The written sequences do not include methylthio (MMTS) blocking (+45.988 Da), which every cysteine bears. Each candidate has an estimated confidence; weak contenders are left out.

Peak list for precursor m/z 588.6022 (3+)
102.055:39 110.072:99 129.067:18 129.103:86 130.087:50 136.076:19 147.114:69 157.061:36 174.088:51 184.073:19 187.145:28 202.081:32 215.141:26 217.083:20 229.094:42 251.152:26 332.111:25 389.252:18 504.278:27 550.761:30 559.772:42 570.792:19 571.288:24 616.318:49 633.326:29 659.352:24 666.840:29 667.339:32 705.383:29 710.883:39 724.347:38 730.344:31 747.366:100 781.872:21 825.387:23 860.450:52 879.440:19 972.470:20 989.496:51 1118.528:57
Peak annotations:
y1: 147.114
y3: 389.252
y4: 504.278
y5: 633.326
y6: 747.366
y7: 860.450
y8: 989.496
y9: 1118.528
y9++: 559.772
y10++: 616.318
y11++: 666.840
y12++: 724.347
y13++: 781.872
y14++: 825.387
b2: 202.081
y1-H2O: 129.103
y1-NH3: 130.087
y6-NH3: 730.344
y8-NH3: 972.470
y9-H2O++: 550.761
b2-H2O: 184.073
a2: 174.088
int(TL-CO): 187.145
int(TL): 215.141
int(DT): 217.083
int(DDT): 332.111
immonium E: 102.055
y11++ iso1: 667.339
Proposed sequence: NSDDTLEEINEDNKK [firm, 99%]
Modifications: none; Calculated mass: 1762.7857 Da; Share of listed intensity explained: 74%; Bonds covered: 13 of 14; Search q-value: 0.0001; Stretches of unproven order: N13-K14

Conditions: organism=Saccharomyces cerevisiae. The sample: material: mitochondria; method: Orbitrap Exploris 480, DDA positive mode. Proteins were digested with trypsin.